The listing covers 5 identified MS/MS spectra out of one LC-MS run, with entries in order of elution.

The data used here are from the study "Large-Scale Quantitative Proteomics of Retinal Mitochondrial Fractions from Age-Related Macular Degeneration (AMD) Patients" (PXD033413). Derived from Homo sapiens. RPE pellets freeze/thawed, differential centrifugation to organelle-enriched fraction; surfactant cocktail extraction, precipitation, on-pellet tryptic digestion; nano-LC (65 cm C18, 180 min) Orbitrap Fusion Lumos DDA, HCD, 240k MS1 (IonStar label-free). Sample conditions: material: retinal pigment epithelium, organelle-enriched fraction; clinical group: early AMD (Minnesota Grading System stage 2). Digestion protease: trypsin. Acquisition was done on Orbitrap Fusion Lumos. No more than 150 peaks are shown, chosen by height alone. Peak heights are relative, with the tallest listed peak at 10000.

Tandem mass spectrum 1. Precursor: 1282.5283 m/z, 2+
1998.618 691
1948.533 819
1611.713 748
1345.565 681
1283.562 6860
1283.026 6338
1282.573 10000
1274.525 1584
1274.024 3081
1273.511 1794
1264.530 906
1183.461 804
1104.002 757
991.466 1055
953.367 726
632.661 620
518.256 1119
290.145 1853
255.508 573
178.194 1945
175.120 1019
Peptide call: EGEAAGGDHETESTSDKETDIDDR [90%]
Fragment assignments:
y1 175.120
y2 290.145
y4 518.256
b10 953.367
y8 991.466
b12 1183.461
prec-H2O²⁺ 1273.511
prec-NH3²⁺ 1274.024
prec-NH3²⁺ 13C 1274.525
y14 1611.713

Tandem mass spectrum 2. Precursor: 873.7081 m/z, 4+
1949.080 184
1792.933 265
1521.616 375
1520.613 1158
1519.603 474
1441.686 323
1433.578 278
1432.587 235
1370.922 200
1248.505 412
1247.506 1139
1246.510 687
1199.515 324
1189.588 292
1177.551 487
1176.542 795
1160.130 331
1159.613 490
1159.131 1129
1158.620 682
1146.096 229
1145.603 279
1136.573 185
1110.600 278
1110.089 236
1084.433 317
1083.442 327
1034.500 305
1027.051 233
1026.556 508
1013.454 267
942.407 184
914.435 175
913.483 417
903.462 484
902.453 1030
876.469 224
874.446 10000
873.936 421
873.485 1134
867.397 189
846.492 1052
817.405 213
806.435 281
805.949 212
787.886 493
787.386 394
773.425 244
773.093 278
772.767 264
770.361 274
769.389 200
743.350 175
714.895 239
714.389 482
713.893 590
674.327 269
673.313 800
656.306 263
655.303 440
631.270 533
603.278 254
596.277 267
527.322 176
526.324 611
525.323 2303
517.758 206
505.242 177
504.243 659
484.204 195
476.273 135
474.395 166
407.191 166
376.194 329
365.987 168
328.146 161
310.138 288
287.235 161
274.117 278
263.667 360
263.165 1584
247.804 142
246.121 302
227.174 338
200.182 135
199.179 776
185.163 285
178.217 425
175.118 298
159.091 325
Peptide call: KQDAETPPPPDPPAPETLLAPPPLPSTPDPPRR [90%]
Fragment assignments:
y1 175.118
y4²⁺ 263.165
y4²⁺ 13C 263.667
int PPD 310.138
int ETP 328.146
int PPPD 407.191
int PPPPD 504.243
int PPPPD 13C 505.242
y4 525.323
y4 13C 526.324
b6-H2O 655.303
b6-H2O 13C 656.306
b6 673.313
y13²⁺ 713.893
y13²⁺ 13C 714.389
y13²⁺ 13C2 714.895
b7 770.361
y22³⁺ 772.767
y15²⁺ 805.949
y21²⁺ 1110.089
y21²⁺ 13C 1110.600
y22²⁺ 1158.620
y22²⁺ 13C 1159.131
b11 1176.542
b11 13C 1177.551
b14 1441.686

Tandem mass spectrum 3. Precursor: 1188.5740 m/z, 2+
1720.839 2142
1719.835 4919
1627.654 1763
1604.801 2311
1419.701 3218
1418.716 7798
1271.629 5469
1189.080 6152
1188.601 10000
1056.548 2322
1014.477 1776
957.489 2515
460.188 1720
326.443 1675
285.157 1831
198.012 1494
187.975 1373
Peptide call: VNAEGSVDSVFSQVC(+57.02)THLDALK [90%]
Fragment assignments:
b3 285.157
y8 957.489
b19-H2O²⁺ 1014.477
y9 1056.548
y11 1271.629
y12 1418.716
b14 1419.701
y14 1604.801
y15 1719.835
y15 13C 1720.839

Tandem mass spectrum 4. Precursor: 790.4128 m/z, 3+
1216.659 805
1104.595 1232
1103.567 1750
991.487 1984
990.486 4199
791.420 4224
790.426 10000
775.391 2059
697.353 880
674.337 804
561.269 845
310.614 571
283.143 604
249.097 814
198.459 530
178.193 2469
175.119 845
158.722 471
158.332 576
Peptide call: EKPGQVSEVAQLISQTLEQER [90%]
Fragment assignments:
y1 175.119
int PGQ 283.143
y4 561.269
y5 674.337
y6 775.391
y8 990.486
y8 13C 991.487
y9 1103.567
y10 1216.659

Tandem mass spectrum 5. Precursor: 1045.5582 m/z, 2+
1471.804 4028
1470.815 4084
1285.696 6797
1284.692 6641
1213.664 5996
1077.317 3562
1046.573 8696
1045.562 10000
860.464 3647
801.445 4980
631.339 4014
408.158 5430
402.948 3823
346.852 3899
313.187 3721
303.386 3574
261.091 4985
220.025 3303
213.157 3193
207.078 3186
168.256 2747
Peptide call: MEFVLSVAGEIIGLGNVWR [90%]
Fragment assignments:
b2 261.091
b3 408.158
y5 631.339
y7 801.445
prec²⁺ 1045.562
y11 1213.664
y12 1284.692
y12 13C 1285.696
y14 1470.815